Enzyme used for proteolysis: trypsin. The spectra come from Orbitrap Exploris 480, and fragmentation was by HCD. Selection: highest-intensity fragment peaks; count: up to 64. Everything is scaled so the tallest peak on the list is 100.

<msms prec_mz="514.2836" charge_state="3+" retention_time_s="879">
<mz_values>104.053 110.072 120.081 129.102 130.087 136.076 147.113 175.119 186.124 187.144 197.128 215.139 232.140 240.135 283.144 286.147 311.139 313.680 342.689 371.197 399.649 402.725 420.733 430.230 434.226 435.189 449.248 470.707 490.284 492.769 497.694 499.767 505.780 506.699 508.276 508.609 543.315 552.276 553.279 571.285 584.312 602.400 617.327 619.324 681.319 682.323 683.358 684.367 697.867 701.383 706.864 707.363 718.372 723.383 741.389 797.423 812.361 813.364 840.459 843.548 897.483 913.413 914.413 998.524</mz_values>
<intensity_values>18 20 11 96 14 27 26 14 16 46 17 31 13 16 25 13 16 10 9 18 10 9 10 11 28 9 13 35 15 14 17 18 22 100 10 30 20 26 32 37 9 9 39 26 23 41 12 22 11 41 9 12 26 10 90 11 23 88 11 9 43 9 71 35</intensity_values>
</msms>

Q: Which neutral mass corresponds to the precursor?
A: First m/z − 1.00728, then × 3: 1539.829 Da.

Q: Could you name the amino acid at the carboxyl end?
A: Lysine, K.

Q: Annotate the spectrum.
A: 147.113 is y1, 434.226 is y4, 571.285 is y5, 286.147 is y5^2, 684.367 is y6, 342.689 is y6^2, 741.389 is y7, 371.197 is y7^2, 840.459 is y8, 420.733 is y8^2, 897.483 is y9, 449.248 is y9^2, 998.524 is y10, 499.767 is y10^2, 706.864 is y14^2, 430.230 is b4, 543.315 is b5, 701.383 is b7, 697.867 is b14^2, 129.102 is y1-18, 130.087 is y1-17, 553.279 is y5-18, 723.383 is y7-18, 240.135 is b2-18, 313.680 is b6-18^2, 508.276 is precursor-18^3, 508.609 is precursor-17^3, 110.072 is immonium H, 707.363 is y14^2 iso1

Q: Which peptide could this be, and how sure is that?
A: KEATLTGVGLHTGEK (high)

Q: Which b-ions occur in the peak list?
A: b4, b5, b7 and b14.